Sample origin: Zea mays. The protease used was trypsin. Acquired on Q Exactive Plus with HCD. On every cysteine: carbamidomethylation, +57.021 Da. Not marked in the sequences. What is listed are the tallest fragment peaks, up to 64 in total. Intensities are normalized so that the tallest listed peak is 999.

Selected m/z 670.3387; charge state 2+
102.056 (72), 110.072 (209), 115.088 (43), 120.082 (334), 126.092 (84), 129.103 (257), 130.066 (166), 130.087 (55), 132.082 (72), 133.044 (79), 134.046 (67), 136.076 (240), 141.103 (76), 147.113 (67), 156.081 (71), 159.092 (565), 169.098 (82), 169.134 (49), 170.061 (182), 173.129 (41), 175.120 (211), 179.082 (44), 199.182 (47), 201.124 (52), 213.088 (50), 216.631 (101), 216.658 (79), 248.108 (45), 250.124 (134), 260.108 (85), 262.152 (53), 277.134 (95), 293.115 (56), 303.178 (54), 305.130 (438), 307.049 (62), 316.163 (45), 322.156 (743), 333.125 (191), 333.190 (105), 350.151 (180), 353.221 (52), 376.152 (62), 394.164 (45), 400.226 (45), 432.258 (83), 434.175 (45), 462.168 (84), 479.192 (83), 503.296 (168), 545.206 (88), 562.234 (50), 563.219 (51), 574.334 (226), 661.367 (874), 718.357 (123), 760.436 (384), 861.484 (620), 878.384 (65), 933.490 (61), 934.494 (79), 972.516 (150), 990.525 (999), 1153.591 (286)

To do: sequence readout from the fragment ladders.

The neutral mass of the precursor (m/z 670.3387, 2+) is 1338.663 Da.

y ladder as read from the C-terminus, with water plus a proton (19.018) as the base:
y1 175.120: +156.102 = R
y2 262.152: +87.032 = S
y3 333.190: +71.038 = A
y4 432.258: +99.068 = V
y5 503.296: +71.038 = A
y6 574.334: +71.038 = A
y7 661.367: +87.033 = S
y8 760.436: +99.069 = V
y9 861.484: +101.048 = T
y10 990.525: +129.041 = E
y11 1153.591: +163.066 = Y
Delta mass, final y ion to intact peptide (MH+): 186.08 = W

b ladder, read from the N-terminal end, beginning with a proton (1.007):
b2 350.151: +349.144 = perhaps W + Y (order unknown)
b3 479.192: +129.041 = E

The match is WYETVSAAVASR (calculated mass 1338.657 Da).

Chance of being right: 99%
Peaks accounted for: {"y1": 175.120, "y2": 262.152, "y3": 333.190, "y4": 432.258, "y5": 503.296, "y6": 574.334, "y7": 661.367, "y8": 760.436, "y9": 861.484, "y10": 990.525, "y11": 1153.591, "b2": 350.151, "b3": 479.192, "y3-17": 316.163, "y10-18": 972.516, "b4-18": 562.234, "a2": 322.156, "internal TV-28": 173.129, "internal TV": 201.124, "internal YE": 293.115, "internal YET-18": 376.152, "internal YET": 394.164, "immonium E": 102.056, "immonium Y": 136.076, "immonium W": 159.092}